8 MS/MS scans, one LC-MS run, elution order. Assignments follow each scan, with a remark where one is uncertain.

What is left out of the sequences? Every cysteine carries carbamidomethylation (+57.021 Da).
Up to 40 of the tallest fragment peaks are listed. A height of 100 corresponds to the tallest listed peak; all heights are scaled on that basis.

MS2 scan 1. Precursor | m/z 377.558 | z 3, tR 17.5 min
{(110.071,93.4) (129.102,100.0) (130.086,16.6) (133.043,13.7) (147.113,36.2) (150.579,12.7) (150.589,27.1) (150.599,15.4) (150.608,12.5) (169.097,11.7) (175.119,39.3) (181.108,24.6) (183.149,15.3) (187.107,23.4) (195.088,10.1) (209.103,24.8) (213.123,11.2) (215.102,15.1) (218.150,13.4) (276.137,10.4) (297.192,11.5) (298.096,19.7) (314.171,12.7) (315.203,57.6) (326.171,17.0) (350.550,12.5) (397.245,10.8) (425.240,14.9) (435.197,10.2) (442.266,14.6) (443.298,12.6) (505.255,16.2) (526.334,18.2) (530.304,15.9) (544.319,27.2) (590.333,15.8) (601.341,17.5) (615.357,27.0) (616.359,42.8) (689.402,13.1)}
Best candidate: KVDVVM(ox)KPAK
Certainty: 0.99
Modified residues: oxidation on M6; Chemical formula: C50H91N13O14S; Specificity: one end was not made by the enzyme; Stretches of unproven order: K1-V4
Ions assigned:
* 129.102 = y1-18
* 315.203 = y3
* 147.113 = y1
* 526.334 = y5-64
* 326.171 = b3-17
* 130.086 = y1-17
* 590.333 = y5
* 425.240 = b4-17
* 442.266 = b4
* 218.150 = y2
* 689.402 = y6
* 314.171 = int(VDV)
* 443.298 = y4
* 297.192 = y3-18
* 213.123 = b4-17(2+)

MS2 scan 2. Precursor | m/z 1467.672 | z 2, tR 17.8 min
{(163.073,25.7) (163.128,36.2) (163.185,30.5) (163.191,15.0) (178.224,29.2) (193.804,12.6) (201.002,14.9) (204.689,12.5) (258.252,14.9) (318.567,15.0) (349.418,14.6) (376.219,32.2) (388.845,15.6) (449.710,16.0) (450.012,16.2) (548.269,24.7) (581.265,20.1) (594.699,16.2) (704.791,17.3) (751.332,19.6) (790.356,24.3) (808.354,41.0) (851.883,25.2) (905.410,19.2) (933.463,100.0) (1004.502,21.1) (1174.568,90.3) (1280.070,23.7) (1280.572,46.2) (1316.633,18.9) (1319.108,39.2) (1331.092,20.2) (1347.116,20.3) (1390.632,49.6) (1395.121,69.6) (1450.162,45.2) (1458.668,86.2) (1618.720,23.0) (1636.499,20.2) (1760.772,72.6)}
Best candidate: GPSGPQGP(ox)GGPP(ox)GP(ox)KGNSGEP(ox)GAP(ox)GSKGDTGAK
Certainty: 0.30
Competing matches: GPSGPQGP(ox)GGP(ox)P(ox)GPKGNSGEP(ox)GAP(ox)GSKGDTGAK [0.05]; none of these [0.65]
Same sequence; the site is what is uncertain.
Ions assigned (first sequence):
* 933.463 = y10
* 1174.568 = y13
* 1458.668 = precursor-18(2+)
* 1760.772 = b20
* 1390.632 = y31(2+)
* 1280.572 = b29(2+) 13C
* 808.354 = b10
* 376.219 = y4
* 548.269 = y6
* 790.356 = b10-18
* 1280.070 = b29(2+)
* 1618.720 = y18
* 1004.502 = y11
* 1347.116 = y30(2+)
* 581.265 = b7
* 751.332 = b9
* 905.410 = b11
* 1316.633 = b15

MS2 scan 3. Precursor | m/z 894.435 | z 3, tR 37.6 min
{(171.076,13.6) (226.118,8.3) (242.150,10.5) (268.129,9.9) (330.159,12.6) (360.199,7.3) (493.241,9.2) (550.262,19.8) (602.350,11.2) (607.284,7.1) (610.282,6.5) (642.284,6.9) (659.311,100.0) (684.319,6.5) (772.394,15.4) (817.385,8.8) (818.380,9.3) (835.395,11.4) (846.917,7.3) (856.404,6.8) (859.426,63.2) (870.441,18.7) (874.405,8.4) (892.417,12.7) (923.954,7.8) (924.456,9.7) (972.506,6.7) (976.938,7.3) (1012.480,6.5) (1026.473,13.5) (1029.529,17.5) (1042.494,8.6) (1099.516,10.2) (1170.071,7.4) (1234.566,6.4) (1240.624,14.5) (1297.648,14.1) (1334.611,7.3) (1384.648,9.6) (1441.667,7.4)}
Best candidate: GDIGPP(ox)GPQGPP(ox)GPQGPNGLSIP(ox)GEQGR
Certainty: 0.35
Competing matches: none of these [0.65]
Ions assigned:
* 659.311 = y6
* 859.426 = y8
* 550.262 = int(PP(ox)GPQG)
* 1029.529 = y10
* 772.394 = y7
* 1240.624 = y12
* 1297.648 = y13
* 171.076 = int(P(ox)G)
* 892.417 = b10
* 330.159 = y6(2+)
* 835.395 = b9
* 268.129 = b3-18
* 924.456 = y19(2+) 13C
* 1384.648 = b15
* 493.241 = int(PP(ox)GPQ)
* 817.385 = b9-18
* 874.405 = b10-18
* 226.118 = int(PQ)
* 923.954 = y19(2+)
* 1441.667 = b16
* 1170.071 = y24(2+)
* 360.199 = y3
* 846.917 = y17(2+)
* 642.284 = y6-17
* 972.506 = y9
* 610.282 = b7

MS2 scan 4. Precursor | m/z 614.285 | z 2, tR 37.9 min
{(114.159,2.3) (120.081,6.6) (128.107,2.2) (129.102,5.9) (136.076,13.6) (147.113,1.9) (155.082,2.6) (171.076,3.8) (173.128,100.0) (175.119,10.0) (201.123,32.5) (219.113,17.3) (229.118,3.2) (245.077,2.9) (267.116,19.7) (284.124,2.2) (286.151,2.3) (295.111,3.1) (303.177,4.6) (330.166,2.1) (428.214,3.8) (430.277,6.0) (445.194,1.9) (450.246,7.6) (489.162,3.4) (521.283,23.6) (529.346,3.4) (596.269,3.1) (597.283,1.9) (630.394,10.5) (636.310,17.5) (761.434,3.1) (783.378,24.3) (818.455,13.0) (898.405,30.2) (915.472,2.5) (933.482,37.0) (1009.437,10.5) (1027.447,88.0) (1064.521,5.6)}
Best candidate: TVEDFDAFQR
Certainty: 0.99
Modified residues: none; Chemical formula: C54H78N14O19; Specificity: one end was not made by the enzyme; Stretches of unproven order: T1-V2
Ions assigned:
* 173.128 = a2
* 1027.447 = y8
* 201.123 = b2
* 898.405 = y7
* 783.378 = y6
* 521.283 = y4
* 636.310 = y5
* 219.113 = int(AF)
* 1009.437 = y8-18
* 175.119 = y1
* 450.246 = y3
* 120.081 = immonium F
* 303.177 = y2
* 229.118 = int(VE)
* 245.077 = int(ED)
* 286.151 = y2-17
* 330.166 = b3
* 445.194 = b4

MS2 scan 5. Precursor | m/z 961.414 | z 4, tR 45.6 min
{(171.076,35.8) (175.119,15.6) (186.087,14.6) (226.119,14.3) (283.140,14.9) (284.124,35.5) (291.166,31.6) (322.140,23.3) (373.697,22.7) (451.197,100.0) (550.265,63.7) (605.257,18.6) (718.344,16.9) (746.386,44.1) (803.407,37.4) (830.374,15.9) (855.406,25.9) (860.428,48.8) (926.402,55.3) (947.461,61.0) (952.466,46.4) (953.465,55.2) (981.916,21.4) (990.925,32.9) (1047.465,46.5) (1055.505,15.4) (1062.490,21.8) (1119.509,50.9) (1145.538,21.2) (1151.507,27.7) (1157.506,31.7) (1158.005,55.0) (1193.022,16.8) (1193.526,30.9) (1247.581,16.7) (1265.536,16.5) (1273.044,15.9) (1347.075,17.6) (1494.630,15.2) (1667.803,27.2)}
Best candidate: SAYPGQ(deam)ITSNMFCAGYLEGGKDSCQGDSGGPVVCSGK
Certainty: 0.95
Modified residues: deamidation on Q6; Chemical formula: C159H244N44O59S4; Stretches of unproven order: S1-Y3, P4-Q6, T8-M11, G15-Y16, G19-D22, S23-Q25, P31-V32, S35-K37
Ions assigned:
* 451.197 = y4
* 550.265 = y5
* 947.461 = y10
* 926.402 = y19(2+)
* 1158.005 = y23(2+) 13C
* 1119.509 = y12
* 860.428 = y9
* 1047.465 = y21(2+)
* 746.386 = y7
* 803.407 = y8
* 284.124 = int(PGQ(deam))
* 990.925 = y20(2+)
* 1157.506 = y23(2+)
* 291.166 = y3
* 1193.526 = y24(2+) 13C
* 1151.507 = b11
* 322.140 = b3
* 373.697 = y7(2+)
* 1062.490 = y11
* 981.916 = y20-18(2+)
* 605.257 = b6
* 718.344 = b7
* 1193.022 = y24(2+)
* 1273.044 = y25(2+)
* 1494.630 = y15
* 186.087 = int(QG)

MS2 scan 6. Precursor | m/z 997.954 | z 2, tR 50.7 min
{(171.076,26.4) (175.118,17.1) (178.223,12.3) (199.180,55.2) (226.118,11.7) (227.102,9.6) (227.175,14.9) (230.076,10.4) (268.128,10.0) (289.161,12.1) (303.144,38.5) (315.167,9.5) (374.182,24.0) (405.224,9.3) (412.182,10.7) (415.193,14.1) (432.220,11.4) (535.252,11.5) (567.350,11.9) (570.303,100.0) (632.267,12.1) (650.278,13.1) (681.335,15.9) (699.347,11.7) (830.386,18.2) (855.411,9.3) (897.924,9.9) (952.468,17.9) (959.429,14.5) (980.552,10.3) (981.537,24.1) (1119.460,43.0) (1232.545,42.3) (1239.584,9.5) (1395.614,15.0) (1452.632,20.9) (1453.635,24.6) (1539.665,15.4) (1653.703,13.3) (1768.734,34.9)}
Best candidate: IIDGGSGYLCEMEPVAHF
Certainty: 0.99
Modified residues: only the fixed ones; Chemical formula: C88H131N21O28S2; Specificity: one end was not made by the enzyme; Stretches of unproven order: P14-V15, H17-F18
Ions assigned:
* 570.303 = y5
* 199.180 = a2
* 1119.460 = y9
* 1232.545 = y10
* 303.144 = y2
* 1768.734 = y16
* 1453.635 = y12 13C
* 374.182 = y3
* 1452.632 = y12
* 830.386 = y7
* 681.335 = y6-18
* 1539.665 = y13
* 1395.614 = y11
* 227.175 = b2
* 959.429 = y8
* 1653.703 = y15
* 699.347 = y6
* 230.076 = int(DGG)
* 227.102 = int(EP)
* 405.224 = int(PVAH)

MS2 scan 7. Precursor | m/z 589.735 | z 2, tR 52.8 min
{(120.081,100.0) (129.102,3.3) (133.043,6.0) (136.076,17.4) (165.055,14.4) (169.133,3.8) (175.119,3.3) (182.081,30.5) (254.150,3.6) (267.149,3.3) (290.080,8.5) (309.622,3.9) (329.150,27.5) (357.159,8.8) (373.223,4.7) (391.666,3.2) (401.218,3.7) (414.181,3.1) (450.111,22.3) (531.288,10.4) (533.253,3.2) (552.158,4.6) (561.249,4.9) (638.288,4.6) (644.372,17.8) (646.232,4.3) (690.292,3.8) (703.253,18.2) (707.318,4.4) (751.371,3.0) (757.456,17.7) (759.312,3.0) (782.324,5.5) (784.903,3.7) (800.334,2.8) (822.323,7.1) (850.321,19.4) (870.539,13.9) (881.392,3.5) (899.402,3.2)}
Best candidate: CECPVGFFY
Certainty: 0.99
Modified residues: only the fixed ones; Chemical formula: C54H71N11O15S2; Specificity: one end was not made by the enzyme; Stretches of unproven order: C1-E2, P4-V5
Ions assigned:
* 120.081 = immonium F
* 182.081 = y1
* 329.150 = y2
* 450.111 = b3
* 850.321 = b7
* 703.253 = b6
* 136.076 = immonium Y
* 357.159 = int(CPV)
* 290.080 = b2
* 822.323 = a7
* 133.043 = a1
* 646.232 = b5
* 401.218 = int(PVGF)
* 254.150 = int(PVG)
* 414.181 = int(CPVG)

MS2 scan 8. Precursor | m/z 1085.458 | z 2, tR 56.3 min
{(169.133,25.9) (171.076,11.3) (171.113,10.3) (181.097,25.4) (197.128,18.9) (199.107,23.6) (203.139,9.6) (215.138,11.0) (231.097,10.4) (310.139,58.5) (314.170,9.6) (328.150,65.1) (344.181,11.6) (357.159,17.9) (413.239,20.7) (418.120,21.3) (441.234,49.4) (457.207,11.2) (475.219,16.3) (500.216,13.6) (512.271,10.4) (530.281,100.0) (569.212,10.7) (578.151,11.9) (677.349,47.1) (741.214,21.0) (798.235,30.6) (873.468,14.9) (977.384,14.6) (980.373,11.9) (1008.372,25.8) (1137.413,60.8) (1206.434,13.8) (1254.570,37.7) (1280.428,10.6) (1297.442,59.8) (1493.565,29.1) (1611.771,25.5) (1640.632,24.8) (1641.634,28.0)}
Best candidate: CPCCYGPLECPVFPTELA
Certainty: 0.99
Modified residues: only the fixed ones; Chemical formula: C94H140N22O29S4; Specificity: one end was not made by the enzyme; Stretches of unproven order: C1-C3, P7-L8, P11-V12, P14-E16, L17-A18
Ions assigned:
* 530.281 = y5
* 328.150 = int(PTE)
* 1137.413 = b9
* 1297.442 = b10
* 310.139 = int(PTE-18)
* 441.234 = int(PTEL)
* 677.349 = y6
* 798.235 = b6
* 1493.565 = b12
* 1641.634 = b13 13C
* 169.133 = int(PV-28)
* 1008.372 = b8
* 181.097 = int(PT-18)
* 1640.632 = b13
* 199.107 = int(PT)
* 418.120 = b3
* 741.214 = b5
* 197.128 = int(PV)
* 357.159 = int(CPV)
* 475.219 = int(FPTE)
* 873.468 = y8
* 500.216 = int(PLEC)
* 578.151 = b4
* 980.373 = a8
* 344.181 = int(TEL)
* 231.097 = int(TE)
* 512.271 = y5-18
* 171.113 = int(PT-28)
* 314.170 = y3-18
* 203.139 = y2

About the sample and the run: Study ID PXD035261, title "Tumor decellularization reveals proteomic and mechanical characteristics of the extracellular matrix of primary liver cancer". The sample originates from Homo sapiens. Peptides were generated by digestion with trypsin. Fragmentation: HCD; instrument: Orbitrap Fusion Lumos.